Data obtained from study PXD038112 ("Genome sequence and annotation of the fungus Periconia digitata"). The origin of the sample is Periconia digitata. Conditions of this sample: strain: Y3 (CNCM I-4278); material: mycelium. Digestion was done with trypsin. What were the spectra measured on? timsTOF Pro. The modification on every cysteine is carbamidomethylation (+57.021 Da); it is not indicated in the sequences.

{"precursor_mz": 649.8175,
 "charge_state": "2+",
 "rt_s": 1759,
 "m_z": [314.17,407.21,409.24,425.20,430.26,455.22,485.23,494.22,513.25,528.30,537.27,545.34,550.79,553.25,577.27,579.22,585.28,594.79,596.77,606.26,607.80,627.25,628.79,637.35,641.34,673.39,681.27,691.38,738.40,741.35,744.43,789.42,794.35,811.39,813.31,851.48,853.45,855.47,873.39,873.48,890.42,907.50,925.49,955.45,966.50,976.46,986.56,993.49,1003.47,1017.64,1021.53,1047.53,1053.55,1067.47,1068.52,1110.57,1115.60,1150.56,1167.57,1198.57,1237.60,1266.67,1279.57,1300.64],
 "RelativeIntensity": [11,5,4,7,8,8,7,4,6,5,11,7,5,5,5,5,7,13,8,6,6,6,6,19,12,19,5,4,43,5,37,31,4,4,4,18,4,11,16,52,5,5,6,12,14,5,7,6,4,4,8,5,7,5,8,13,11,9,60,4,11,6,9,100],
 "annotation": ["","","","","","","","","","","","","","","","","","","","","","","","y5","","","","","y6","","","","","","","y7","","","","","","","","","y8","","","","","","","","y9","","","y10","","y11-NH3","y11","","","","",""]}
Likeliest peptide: MGGSDITETFIK (prob. 0.99)
PTMs: none
Chemical formula: C56H91N13O20S
Calculated monoisotopic mass: 1297.6224 Da
Precursor error: -1.5 ppm
Share of listed intensity explained: 24%
Bond coverage: 7 of 11
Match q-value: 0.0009
Protein match: Actin-related protein 8 (PDIGIT_LOCUS13457, A0A9W4XYS1)
Position in protein: 382-393
Observed mass: 1297.620 Da
Probably co-isolated: LAELEAQVASLR [z=2] - y5 545.34, y6 673.39, y7 744.43, y8 873.48, b9 925.49, y9 986.56, y10 1115.60